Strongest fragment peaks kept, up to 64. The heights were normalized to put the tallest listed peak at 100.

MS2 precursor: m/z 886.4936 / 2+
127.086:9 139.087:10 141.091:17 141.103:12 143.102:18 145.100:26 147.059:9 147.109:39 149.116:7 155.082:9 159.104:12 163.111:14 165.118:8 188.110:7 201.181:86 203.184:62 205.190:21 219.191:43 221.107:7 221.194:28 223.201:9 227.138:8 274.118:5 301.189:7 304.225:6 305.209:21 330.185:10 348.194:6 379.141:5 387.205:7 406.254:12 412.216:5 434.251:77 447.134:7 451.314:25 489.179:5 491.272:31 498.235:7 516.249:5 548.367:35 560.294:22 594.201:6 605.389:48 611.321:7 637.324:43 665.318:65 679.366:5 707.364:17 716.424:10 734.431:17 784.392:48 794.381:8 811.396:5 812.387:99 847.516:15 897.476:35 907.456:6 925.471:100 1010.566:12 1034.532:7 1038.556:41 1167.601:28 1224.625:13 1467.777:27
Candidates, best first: {"(+304.21)-EGC(+71.04)FLLEGPK(+304.21)": "90%"}
Modifications: an iTRAQ 8-plex tag on the N-terminus, propionamide on C3 and an iTRAQ 8-plex tag on K10
Theoretical neutral mass: 1770.9800 Da
Error: -4.1 ppm
Share of listed intensity explained: 57%
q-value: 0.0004
Neutral mass: 1770.973 Da
Order not fixed by the main ion series: none
Identified fragments:
mz,ion
127.09,GP-CO internal
155.08,GP internal
305.21,intact tag
379.14,GC(+71.04)F internal
406.25,a1
434.25,b1
451.31,y1
491.27,b2
548.37,y2
605.39,y3
637.32,a3
665.32,b3
716.42,y4-H2O
734.43,y4
784.39,a4
794.38,b4-H2O
812.39,b4
847.52,y5
897.48,a5
907.46,b5-H2O
925.47,b5
1010.57,a6
1038.56,b6
1167.60,b7
1224.63,b8

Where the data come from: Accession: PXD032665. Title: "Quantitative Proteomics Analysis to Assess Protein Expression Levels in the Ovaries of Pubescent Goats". In terms of species, the sample is from Capra hircus. Protease: trypsin. Instrument for these spectra: Q Exactive HF.